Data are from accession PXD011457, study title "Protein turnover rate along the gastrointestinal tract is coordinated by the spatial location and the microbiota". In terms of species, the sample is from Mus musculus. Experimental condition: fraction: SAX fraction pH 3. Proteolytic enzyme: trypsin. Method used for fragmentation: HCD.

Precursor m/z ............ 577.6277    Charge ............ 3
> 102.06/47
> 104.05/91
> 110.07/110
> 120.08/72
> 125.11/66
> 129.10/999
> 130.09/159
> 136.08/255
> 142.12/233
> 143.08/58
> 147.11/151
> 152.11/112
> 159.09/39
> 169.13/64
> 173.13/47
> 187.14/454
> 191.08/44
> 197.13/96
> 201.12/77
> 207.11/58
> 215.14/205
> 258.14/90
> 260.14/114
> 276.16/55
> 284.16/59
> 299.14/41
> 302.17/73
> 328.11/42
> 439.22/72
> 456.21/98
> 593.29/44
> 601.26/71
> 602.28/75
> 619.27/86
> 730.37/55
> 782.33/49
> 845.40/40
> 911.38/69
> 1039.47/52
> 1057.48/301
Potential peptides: {"LTLSMKPDDKYYEK": "98%"}
Error: +0.9 ppm
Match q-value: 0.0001
Order not shown by the fragments: L1-T2, L3-M5, P7-D8
Interpreted peaks:
m/z 147.11: y1
m/z 276.16: y2
m/z 439.22: y3
m/z 602.28: y4
m/z 730.37: y5
m/z 845.40: y6
m/z 1057.48: y8
m/z 593.29: y9++
m/z 215.14: b2
m/z 129.10: y1-H2O
m/z 130.09: y1-NH3
m/z 258.14: y2-H2O
m/z 1039.47: y8-H2O
m/z 197.13: b2-H2O
m/z 187.14: a2
m/z 173.13: int(LS-CO)
m/z 201.12: int(LS)
m/z 260.14: int(MK)
m/z 284.16: int(TLS-H2O)
m/z 302.17: int(TLS)
m/z 328.11: int(PDD)
m/z 456.21: int(KPDD)
m/z 619.27: int(PDDKY)
m/z 782.33: int(PDDKYY)
m/z 102.06: imm(E)
m/z 104.05: imm(M)
m/z 136.08: imm(Y)